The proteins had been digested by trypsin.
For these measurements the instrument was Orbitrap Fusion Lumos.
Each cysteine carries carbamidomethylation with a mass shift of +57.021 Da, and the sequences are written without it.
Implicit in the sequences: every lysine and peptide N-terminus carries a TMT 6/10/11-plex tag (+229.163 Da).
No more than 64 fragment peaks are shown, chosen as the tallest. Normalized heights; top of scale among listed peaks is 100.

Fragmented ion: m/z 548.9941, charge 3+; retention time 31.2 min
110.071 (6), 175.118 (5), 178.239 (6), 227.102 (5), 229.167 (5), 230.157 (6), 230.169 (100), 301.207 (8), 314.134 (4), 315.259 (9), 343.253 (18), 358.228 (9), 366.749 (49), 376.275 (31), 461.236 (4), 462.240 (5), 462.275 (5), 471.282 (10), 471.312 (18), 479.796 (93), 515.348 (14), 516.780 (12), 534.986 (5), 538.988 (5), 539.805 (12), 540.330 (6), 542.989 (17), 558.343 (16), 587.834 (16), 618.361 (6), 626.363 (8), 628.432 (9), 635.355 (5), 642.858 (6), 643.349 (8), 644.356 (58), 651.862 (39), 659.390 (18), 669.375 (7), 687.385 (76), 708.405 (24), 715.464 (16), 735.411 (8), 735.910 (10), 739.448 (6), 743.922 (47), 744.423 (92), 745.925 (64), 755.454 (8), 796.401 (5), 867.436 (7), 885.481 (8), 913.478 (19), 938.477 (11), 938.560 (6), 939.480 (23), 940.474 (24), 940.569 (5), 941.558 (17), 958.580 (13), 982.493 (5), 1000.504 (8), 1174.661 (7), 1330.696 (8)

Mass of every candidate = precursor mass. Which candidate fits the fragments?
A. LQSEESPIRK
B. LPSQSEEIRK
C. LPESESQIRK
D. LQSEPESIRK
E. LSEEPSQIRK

LQSEPESIRK, listed as D. Series b and y, matched ions: 12 for A, 5 for B, 5 for C, 14 for D and 5 for E.

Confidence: 0.99
Fragment assignments: int. EP 227.102; cleaved tag 230.169; int. SEP 314.134; a1 315.259; b1 343.253; y4++ 366.749; y1 376.275; y6-NH3++ 471.282; b2 471.312; y6++ 479.796; y2-NH3 515.348; b3-H2O 540.330; prec-H2O+++ 542.989; b3 558.343; y8++ 587.834; y3-NH3 628.432; b9++ 635.355; y9-H2O++ 642.858; y9-NH3++ 643.349; y9++ 651.862; a4 659.390; b4-H2O 669.375; b4 687.385; y4-NH3 715.464; a6 885.481; b6 913.478; y6-H2O 940.569; y6-NH3 941.558; y6 958.580; b7-H2O 982.493; b7 1000.504; y8 1174.661